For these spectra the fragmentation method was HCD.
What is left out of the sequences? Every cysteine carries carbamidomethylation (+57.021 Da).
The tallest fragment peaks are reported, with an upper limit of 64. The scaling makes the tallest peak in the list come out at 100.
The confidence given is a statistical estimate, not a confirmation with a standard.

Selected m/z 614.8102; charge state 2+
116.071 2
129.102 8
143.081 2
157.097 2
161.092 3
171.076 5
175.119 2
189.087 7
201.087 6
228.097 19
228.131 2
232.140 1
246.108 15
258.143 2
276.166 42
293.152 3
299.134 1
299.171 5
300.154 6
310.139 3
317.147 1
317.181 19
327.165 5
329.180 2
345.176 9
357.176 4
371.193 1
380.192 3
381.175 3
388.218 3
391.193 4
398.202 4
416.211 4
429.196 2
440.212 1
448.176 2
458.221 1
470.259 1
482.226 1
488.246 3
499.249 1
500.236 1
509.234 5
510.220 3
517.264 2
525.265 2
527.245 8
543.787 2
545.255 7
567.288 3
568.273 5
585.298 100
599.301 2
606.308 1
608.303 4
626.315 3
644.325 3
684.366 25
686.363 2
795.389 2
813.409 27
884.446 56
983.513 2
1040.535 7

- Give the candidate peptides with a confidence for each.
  {"STGVAEVPPDTR": "99%"}

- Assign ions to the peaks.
  * 129.10 = GV-28 internal
* 157.10 = GV internal
* 161.09 = a2
* 171.08 = b2-18
* 175.12 = y1
* 189.09 = b2
* 201.09 = AE internal
* 228.10 = b3-18
* 246.11 = b3
* 258.14 = TGV internal
* 276.17 = y2
* 300.15 = VAE internal
* 310.14 = PPD internal
* 317.18 = a4
* 327.17 = b4-18
* 329.18 = TGVA internal
* 345.18 = b4
* 357.18 = GVAE internal
* 388.22 = a5
* 391.19 = y3
* 398.20 = b5-18
* 416.21 = b5
* 488.25 = y4
* 517.26 = a6
* 527.25 = b6-18
* 545.26 = b6
* 567.29 = y5-18
* 568.27 = y5-17
* 585.30 = y5
* 626.32 = b7-18
* 644.33 = b7
* 684.37 = y6
* 813.41 = y7
* 884.45 = y8
* 983.51 = y9
* 1040.54 = y10